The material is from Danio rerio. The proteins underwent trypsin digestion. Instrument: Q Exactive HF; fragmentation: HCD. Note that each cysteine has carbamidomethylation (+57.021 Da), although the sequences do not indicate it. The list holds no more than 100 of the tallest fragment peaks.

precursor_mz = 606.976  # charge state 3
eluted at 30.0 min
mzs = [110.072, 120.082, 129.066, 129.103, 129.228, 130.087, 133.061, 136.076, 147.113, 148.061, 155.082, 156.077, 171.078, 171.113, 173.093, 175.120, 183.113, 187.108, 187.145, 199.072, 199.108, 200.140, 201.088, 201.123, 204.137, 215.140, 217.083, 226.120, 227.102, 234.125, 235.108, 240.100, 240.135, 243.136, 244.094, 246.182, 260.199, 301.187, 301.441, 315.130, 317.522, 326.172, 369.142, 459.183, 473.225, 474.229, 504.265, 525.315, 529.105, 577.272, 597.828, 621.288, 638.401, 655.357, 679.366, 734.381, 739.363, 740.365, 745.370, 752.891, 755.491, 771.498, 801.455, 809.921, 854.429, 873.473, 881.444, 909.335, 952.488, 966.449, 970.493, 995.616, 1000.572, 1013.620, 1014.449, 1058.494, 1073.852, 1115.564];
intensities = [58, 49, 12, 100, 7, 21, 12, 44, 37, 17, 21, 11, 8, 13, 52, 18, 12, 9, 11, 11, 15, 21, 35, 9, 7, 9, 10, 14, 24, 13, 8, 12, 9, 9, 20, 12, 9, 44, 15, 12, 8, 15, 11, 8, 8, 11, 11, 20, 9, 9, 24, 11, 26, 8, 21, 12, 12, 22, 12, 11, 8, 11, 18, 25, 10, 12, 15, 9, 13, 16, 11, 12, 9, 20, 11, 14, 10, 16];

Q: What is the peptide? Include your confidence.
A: AENFNKDQAYLHQLK
How sure: 0.99

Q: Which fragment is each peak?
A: 147.113: y1, 260.199: y2, 525.315: y4, 638.401: y5, 801.455: y6, 1000.572: y8, 1115.564: y9, 679.366: y11^2, 752.891: y12^2, 809.921: y13^2, 201.088: b2, 315.130: b3, 129.103: y1-H2O, 130.087: y1-NH3, 173.093: a2, 110.072: imm H, 120.082: imm F, 136.076: imm Y

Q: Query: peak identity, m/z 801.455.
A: m/z 801.455, ion y6, the last 6 residues (YLHQLK), charge 1+.

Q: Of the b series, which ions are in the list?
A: b2 and b3.

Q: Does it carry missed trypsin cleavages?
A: Count: 1. Location: after K6.

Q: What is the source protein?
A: MHC class II antigen (mhc2dab, Q8MGW8), residues 75 to 89.